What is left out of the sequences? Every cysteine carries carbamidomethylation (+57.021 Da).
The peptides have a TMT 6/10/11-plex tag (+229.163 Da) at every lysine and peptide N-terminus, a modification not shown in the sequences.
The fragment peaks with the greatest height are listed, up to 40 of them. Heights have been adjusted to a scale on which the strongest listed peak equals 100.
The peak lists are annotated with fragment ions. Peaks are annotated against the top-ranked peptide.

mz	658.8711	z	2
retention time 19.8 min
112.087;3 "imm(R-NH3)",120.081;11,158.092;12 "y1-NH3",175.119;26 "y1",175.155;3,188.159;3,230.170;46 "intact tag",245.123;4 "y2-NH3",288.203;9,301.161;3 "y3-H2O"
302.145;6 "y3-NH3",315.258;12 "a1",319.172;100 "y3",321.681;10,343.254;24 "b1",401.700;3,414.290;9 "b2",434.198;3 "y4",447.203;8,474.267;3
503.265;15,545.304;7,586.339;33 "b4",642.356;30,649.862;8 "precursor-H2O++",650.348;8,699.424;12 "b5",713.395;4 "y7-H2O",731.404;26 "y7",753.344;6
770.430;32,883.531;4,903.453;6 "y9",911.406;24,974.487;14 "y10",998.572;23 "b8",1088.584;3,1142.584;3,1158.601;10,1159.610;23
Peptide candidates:
- LAGDLAIDGSR [high, 99%]
PTMs: only the fixed ones
Precursor error: -1.7 ppm
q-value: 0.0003
Protein: Translocation and assembly module TamB C-terminal domain-containing protein (D0Y83_04980, A0A5P6N9N8)
Position in protein: 437-447
Residues whose order the peaks leave open: G3-D4, A6-I7, G9-S10

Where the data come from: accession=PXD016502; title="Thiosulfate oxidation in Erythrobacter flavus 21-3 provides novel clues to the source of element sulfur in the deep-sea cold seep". The sample derives from Qipengyuania flava. Cells lysed in 8 M urea with sonication, reduced, alkylated and digested with trypsin; TMT labelled; high-pH reversed-phase fractionation into 18 fractions; nanoLC-MS/MS on a Q Exactive Plus with an EASY-nLC 1000. Protein cleavage by trypsin. Precursors were fragmented using HCD; instrument: Q Exactive Plus.